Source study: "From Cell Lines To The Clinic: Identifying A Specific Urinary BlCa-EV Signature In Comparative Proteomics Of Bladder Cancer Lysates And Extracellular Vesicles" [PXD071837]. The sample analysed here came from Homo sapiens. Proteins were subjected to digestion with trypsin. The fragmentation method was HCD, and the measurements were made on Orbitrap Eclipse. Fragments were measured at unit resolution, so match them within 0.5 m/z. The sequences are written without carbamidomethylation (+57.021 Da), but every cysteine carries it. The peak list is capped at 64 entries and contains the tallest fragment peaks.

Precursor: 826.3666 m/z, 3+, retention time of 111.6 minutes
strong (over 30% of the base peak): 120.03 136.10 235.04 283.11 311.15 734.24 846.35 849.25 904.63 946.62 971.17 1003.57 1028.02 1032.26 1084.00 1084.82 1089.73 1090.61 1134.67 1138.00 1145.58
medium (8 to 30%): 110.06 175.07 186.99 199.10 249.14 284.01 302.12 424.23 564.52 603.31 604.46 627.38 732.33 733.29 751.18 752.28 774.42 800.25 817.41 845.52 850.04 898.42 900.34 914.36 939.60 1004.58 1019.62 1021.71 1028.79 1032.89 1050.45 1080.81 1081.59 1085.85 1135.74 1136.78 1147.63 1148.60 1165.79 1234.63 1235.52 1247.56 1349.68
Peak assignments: 175.07 (y1 +R), 627.38 (y5), 774.42 (y6 +F), 1050.45 (y8 +FE), 1147.63 (y9 +P), 1234.63 (y10 +S), 1349.68 (y11 +D), 817.41 (y13^2+ +HF), 946.62 (y17^2+), 1003.57 (y19^2+ +GG), 1032.26 (y20^2+ +G), 1089.73 (y21^2+ +N(+0.98)), 186.99 (b2 +EG), 1028.02 (b21^2+), 110.06 (Imm-H), 120.03 (Imm-F), 1235.52 (y10 M+1)
Best match: EGLN(+0.98)GGGGGGSHFDSPFEFGFTFR
Match probability: 0.40
Competing matches: none of these (0.60)